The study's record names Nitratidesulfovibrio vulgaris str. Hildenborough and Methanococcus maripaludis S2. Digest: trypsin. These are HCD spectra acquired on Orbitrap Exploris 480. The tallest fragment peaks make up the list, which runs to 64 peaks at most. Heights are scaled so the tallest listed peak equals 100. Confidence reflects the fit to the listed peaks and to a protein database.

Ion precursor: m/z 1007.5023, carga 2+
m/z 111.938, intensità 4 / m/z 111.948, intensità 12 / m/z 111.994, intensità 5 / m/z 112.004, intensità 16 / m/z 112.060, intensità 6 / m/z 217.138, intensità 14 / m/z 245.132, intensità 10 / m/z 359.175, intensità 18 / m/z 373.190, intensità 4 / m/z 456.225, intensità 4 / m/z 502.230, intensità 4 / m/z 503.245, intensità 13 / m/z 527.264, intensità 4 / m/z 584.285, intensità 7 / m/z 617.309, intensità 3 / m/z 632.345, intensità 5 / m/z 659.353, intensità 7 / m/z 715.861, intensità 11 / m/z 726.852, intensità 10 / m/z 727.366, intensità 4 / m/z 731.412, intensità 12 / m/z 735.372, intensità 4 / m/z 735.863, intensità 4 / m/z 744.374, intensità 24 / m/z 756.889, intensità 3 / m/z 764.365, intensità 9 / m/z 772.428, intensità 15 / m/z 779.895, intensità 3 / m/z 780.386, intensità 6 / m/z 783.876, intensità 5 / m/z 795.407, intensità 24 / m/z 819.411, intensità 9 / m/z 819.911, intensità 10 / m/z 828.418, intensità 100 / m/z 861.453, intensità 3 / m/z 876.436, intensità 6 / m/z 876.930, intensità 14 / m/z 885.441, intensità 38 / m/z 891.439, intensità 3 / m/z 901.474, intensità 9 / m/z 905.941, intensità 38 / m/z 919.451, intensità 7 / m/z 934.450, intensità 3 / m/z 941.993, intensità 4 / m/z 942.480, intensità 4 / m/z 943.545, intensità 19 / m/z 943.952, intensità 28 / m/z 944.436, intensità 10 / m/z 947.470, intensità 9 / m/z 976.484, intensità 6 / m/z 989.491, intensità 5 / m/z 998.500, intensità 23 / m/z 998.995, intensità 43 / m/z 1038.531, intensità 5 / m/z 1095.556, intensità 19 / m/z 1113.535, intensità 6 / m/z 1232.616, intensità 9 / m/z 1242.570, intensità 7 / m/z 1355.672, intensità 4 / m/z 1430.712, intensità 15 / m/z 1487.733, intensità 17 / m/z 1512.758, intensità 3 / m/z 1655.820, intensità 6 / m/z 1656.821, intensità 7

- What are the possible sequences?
  MINPAGPTHGHEIRPSDGK
ID confidence: 0.99
Competing matches: n/a

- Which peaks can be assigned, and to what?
  217.138 = a2, 245.132 = b2, 359.175 = b3, 456.225 = b4, 503.245 = y5, 527.264 = b5, 584.285 = b6, 659.353 = y6, 715.861 = y13²⁺, 735.372 = y14-H2O²⁺, 735.863 = y14-NH3²⁺, 744.374 = y14²⁺, 764.365 = b8-H2O, 772.428 = y7, 779.895 = y15²⁺, 819.411 = y16-H2O²⁺, 819.911 = y16-NH3²⁺, 828.418 = y16²⁺, 876.436 = y17-H2O²⁺, 876.930 = y17-NH3²⁺, 885.441 = y17²⁺, 901.474 = y8, 905.941 = b17²⁺, 919.451 = b9, 934.450 = b18²⁺, 941.993 = y18²⁺, 976.484 = b10, 998.500 = precursor-H2O²⁺, 998.995 = precursor-NH3²⁺, 1038.531 = y9, 1095.556 = y10, 1113.535 = b11, 1232.616 = y11, 1242.570 = b12, 1355.672 = b13, 1430.712 = y13, 1487.733 = y14, 1655.820 = y16, 1656.821 = y16 isotope

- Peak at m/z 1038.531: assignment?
  You are looking at y9 at m/z 1038.531, which corresponds to the last 9 residues (HEIRPSDGK), charge 1+.

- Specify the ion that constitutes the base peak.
  The ion y16²⁺ accounts for m/z 828.418: the last 16 residues (PAGPTHGHEIRPSDGK), charge 2+.